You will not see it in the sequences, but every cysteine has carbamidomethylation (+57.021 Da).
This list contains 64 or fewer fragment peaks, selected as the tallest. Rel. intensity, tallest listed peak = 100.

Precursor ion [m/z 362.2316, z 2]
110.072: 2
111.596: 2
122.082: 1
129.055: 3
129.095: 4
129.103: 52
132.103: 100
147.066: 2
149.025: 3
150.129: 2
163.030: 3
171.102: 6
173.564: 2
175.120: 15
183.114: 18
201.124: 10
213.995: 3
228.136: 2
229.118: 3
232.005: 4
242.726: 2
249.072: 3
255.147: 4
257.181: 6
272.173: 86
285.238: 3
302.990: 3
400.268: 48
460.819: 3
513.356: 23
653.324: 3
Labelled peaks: 175.120 [y1], 183.114 [a2], 255.147 [y2-NH3], 257.181 [y4^2], 272.173 [y2], 400.268 [y3], 513.356 [y4]
Peptide call: (-17.03)-QVIKPR (85%); (-17.03)-QVLKPR (10%)
The I/L forms fit the peaks equally well.
Precursor mass error: +6.5 ppm; Share of listed intensity explained: 48%; Backbone bonds with an ion: 4 of 5

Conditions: The sample originates from Homo sapiens. For digestion, trypsin was used. Fragmentation used: HCD.